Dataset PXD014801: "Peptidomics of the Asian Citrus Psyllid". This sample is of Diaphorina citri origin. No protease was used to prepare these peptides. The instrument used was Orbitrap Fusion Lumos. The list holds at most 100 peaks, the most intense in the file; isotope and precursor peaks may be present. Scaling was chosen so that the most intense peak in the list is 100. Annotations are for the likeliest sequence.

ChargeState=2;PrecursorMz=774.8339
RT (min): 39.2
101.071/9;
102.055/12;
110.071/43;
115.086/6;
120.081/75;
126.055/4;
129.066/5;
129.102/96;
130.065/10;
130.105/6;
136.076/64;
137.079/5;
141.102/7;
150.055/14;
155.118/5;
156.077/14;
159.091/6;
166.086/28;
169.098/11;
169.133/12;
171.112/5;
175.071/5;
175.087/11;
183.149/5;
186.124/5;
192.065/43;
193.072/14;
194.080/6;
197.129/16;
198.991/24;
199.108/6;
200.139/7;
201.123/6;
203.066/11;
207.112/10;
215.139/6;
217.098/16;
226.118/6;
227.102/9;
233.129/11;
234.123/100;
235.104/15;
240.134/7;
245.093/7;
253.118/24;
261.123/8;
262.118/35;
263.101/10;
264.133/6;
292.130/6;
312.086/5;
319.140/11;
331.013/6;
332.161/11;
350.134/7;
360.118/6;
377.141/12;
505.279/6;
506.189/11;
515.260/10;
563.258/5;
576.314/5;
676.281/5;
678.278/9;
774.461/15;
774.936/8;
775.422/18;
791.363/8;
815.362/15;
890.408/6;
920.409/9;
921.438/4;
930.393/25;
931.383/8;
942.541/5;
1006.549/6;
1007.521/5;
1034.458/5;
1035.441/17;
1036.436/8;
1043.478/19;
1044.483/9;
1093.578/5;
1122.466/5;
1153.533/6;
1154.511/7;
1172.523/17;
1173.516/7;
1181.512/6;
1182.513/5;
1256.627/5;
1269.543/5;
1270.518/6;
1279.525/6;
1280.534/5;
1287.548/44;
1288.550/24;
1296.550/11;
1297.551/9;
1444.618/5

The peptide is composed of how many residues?
13 residues.

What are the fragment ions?
y1 +F: 166.086
y2 +S: 253.118
y7: 815.362
y8 +D: 930.393
y9 +I: 1043.478
y10 +E: 1172.523
y11 +D: 1287.548
b2 +NF: 262.118
b3 +D: 377.141
b4 +E: 506.189
b7 +IDR: 890.408
b9 +SG: 1034.458
b10 +F: 1181.512
b11 +D: 1296.550
y2-H2O: 235.104
y3-H2O: 350.134
y10-H2O: 1154.511
y11-H2O: 1269.543
y11-NH3: 1270.518
b2-NH3: 245.093
b3-NH3: 360.118
b11-NH3: 1279.525
a2: 234.123
a10: 1153.533
internal SGF: 292.130
imm E: 102.055
imm F: 120.081
y9 iso1: 1044.483
y10 iso1: 1173.516
b10 iso1: 1182.513
b11-NH3 iso1: 1280.534
y11 iso1: 1288.550
b11 iso1: 1297.551

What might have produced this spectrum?
NFDEIDRSGFDSF, probability 0.99

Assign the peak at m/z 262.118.
m/z 262.118 is labelled b2, which refers to the first 2 residues (NF), charge 1+.

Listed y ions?
y1, y2, y7, y8, y9, y10 and y11.